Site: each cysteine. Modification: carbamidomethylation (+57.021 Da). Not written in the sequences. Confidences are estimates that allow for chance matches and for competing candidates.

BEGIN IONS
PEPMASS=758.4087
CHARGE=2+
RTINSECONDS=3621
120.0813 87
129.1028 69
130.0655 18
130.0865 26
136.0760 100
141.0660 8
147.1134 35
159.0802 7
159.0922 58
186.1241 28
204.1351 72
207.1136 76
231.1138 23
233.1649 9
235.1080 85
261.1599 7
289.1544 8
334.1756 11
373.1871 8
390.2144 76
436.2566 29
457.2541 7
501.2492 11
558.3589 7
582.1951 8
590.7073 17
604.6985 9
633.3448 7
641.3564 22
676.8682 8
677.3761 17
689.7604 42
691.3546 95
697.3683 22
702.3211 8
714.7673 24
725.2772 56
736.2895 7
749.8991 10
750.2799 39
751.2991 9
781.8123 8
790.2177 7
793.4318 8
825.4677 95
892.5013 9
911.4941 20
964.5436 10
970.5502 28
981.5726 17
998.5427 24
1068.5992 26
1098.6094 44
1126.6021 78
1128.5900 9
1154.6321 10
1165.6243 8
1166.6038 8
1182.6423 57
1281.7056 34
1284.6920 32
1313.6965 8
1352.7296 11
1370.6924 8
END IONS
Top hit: YAVNSRPPLQWGK (confidence 0.99)
PTMs: none
Cleavages seen: 10 of 12
Protein match: ADP-ribosylhydrolase ARH1 (ADPRH, P54922)
Location: 181-193
Species: Homo sapiens
Precursor neutral mass: 1514.803 Da
Explained peaks: 147.11 -> y1 +K, 204.14 -> y2 +G, 390.21 -> y3 +W, 825.47 -> y7, 981.57 -> y8 +R, 1068.60 -> y9 +S, 1182.64 -> y10 +N, 1281.71 -> y11 +V, 641.36 -> y11²⁺, 1352.73 -> y12 +A, 676.87 -> y12²⁺, 235.11 -> b2 +YA, 334.18 -> b3 +V, 691.35 -> b6 +NSR, 998.54 -> b9 +PPL, 1126.60 -> b10 +Q, 129.10 -> y1-H2O, 130.09 -> y1-NH3, 186.12 -> y2-H2O, 373.19 -> y3-NH3, 501.25 -> y4-NH3, 964.54 -> y8-NH3, 1165.62 -> y10-NH3, 207.11 -> a2, 970.55 -> a9, 1098.61 -> a10, 749.90 -> p-NH3²⁺, 436.26 -> PPLQ internal, 457.25 -> VNSR internal, 136.08 -> imm(Y), 159.09 -> imm(W)

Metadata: The sample analysed here came from Homo sapiens. Ion dissociation was performed by HCD.